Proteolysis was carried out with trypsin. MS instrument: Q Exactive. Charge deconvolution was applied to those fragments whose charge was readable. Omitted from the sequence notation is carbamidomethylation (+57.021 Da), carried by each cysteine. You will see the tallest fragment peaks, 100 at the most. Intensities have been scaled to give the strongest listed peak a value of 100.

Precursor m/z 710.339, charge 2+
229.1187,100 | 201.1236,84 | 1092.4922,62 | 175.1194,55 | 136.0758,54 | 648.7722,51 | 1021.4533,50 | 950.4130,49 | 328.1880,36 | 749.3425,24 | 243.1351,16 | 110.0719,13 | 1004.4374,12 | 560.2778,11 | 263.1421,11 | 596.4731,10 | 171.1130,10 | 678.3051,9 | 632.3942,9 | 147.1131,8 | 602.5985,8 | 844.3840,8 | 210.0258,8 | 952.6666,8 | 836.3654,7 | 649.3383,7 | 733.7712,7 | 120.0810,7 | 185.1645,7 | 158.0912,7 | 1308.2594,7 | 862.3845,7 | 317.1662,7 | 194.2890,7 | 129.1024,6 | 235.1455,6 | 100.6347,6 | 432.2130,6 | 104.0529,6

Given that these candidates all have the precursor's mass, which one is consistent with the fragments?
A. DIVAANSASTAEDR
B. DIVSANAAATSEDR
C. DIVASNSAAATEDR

A. b and y ion matches: 9 for A, 6 for B and 5 for C.

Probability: 99%
Assigned peaks:
b2: 229.1187
a2: 201.1236
y11: 1092.4922
y1: 175.1194
y10: 1021.4533
y9: 950.4130
b3: 328.1880
y7: 749.3425
y10-NH3: 1004.4374
VA internal: 171.1130
y6: 678.3051
y8: 836.3654
y1-NH3: 158.0912